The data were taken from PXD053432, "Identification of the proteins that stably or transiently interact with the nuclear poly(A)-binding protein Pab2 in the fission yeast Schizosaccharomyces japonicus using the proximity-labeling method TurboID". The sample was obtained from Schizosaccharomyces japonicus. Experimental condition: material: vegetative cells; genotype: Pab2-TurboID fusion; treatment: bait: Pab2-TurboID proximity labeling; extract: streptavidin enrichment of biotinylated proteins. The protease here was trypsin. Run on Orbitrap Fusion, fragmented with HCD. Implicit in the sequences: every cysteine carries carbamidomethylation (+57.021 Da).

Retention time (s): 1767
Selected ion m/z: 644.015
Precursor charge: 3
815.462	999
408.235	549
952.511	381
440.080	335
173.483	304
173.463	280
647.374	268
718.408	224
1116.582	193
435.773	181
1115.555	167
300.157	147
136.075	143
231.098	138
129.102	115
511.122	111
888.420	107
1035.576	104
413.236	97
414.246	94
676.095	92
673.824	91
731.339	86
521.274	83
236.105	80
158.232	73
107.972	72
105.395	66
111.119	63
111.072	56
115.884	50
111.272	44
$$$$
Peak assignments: 129.102 is y1-H2O; 136.075 is Y immonium; 300.157 is internal-TPT; 408.235 is y8^2; 647.374 is y6; 718.408 is y7; 815.462 is y8; 952.511 is b10
ID: KVPTPTAAEGYPAGTITQK
Reliability: possible, 60%
Measured neutral mass: 1929.023 Da